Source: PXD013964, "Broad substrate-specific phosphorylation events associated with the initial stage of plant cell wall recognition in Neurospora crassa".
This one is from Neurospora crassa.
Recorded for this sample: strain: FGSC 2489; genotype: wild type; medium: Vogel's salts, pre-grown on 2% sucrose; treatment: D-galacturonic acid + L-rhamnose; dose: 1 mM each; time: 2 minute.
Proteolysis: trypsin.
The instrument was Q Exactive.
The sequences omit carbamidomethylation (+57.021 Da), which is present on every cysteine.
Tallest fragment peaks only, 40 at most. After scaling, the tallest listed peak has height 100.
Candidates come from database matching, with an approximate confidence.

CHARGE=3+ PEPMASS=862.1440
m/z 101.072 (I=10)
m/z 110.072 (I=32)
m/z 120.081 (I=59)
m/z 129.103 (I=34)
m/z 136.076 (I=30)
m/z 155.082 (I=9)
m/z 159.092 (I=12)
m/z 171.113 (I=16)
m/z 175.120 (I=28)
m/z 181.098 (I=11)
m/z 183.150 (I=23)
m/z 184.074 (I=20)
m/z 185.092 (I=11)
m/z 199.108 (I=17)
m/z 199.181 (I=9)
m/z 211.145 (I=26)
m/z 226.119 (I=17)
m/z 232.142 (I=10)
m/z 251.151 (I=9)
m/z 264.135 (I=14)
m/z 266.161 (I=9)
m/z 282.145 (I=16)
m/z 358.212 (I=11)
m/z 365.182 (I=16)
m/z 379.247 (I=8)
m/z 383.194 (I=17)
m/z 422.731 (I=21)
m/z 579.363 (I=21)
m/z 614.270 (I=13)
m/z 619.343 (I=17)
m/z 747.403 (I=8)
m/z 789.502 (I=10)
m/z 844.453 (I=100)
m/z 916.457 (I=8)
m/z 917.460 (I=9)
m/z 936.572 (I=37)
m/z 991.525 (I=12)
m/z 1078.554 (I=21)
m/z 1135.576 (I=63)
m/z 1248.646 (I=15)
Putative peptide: KHLSLPLFPTTTIGSFPQTSE[+14.0157]IR
Assignment confidence: probable, 85%
Close rivals: none
Molecular formula: C119H190N30O34 | Calculated mass: 2583.4061 Da | Precursor mass error: +1.6 ppm | Backbone bonds with an ion: 12 of 22 | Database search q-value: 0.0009 | Stretches of unproven order: K1-H2, S4-L5, P6-L7, P9-I13, T19-I22
Ion assignments: 175.120 is y1; 619.343 is y5; 747.403 is y6; 844.453 is y7; 422.731 is y7 2+; 991.525 is y8; 1078.554 is y9; 1135.576 is y10; 266.161 is b2; 379.247 is b3; 579.363 is b5; 789.502 is b7; 936.572 is b8; 171.113 is IG internal; 181.098 is PT-H2O internal; 183.150 is LP-CO internal; 199.108 is PT internal; 211.145 is LP internal; 226.119 is PQ internal; 251.151 is HL internal; 358.212 is PLF internal; 101.072 is Imm-Q; 110.072 is Imm-H; 120.081 is Imm-F